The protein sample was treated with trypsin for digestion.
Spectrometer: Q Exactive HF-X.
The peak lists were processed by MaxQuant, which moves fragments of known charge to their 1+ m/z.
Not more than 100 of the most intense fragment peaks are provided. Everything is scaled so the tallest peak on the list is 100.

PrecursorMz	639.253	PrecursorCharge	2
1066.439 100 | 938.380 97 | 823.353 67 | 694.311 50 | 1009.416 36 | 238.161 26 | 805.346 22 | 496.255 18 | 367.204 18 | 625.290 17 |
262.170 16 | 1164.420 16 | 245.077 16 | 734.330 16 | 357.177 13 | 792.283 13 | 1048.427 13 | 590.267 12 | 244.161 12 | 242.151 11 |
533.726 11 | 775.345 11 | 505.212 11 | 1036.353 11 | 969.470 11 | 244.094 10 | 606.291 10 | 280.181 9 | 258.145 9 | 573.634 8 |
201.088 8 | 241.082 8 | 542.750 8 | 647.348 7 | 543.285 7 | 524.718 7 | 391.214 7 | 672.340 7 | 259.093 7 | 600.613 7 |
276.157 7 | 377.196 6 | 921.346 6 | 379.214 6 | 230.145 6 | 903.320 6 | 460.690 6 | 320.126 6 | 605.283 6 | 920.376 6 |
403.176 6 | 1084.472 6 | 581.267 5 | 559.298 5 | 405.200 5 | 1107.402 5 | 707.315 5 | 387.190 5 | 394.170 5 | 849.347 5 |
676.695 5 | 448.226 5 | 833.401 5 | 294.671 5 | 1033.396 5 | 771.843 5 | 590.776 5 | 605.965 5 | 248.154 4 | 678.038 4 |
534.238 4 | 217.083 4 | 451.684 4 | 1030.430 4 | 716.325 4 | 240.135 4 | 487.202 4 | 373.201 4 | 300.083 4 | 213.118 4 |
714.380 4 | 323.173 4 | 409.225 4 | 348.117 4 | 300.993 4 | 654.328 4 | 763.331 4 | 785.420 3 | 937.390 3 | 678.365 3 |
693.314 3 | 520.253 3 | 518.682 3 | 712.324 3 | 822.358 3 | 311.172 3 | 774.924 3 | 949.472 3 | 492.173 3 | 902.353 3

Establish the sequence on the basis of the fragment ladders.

At charge 2+, a precursor m/z of 639.253 gives a neutral mass of 1276.491 Da.

Starting from water plus a proton (19.018), the y series reads from the C-terminus:
y? 238.161: +219.143 = unidentified residues
y? 367.204: +129.043 = E
y? 496.255: +129.051 = E
y? 625.290: +129.035 = E
y? 792.283: +166.993 = S(+79.97)
y? 1036.353: +244.070 = possibly D + E, or M(+15.99) + P
y? 1107.402: +71.049 = A
y? 1164.420: +57.018 = G
What remains between the final y ion and the whole peptide (MH+)? 113.08 = L/I

Take a proton (1.007) as the start and read the b series from the N-terminus:
b? 242.151: +241.144 = possibly L/I + Q
b? 357.177: +115.026 = D

Across the two ladders, b 357.177 to the complement of y 792.283: 129.05 = E

Reading, N- to C-terminus: LGADES[+79.9663]EEE<219.143> (unresolved stretches are given as masses). L stands for leucine or isoleucine, which have the same mass.

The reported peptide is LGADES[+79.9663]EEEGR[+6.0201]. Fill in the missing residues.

219.143 Da is GR[+6.0201], whose residues add up to 219.143.
The peptide's calculated mass is 1276.492 Da.

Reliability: secure, 99%
Marked peaks:
  217.083 internal-DE-CO
  238.161 y2
  241.082 internal-EE-H2O
  242.151 b3
  244.094 internal-GAD
  245.077 internal-DE
  259.093 internal-EE
  357.177 b4
  367.204 y3
  496.255 y4
  505.212 y9-H3PO4^2
  518.682 y8^2
  533.726 y10-H3PO4^2
  590.267 prec-H3PO4^2
  625.290 y5
  694.311 y6-H3PO4
  792.283 y6
  823.353 y7-H3PO4
  903.320 y7-H2O
  921.346 y7
  938.380 y8-H3PO4
  1009.416 y9-H3PO4
  1036.353 y8
  1066.439 y10-H3PO4
  1107.402 y9
  1164.420 y10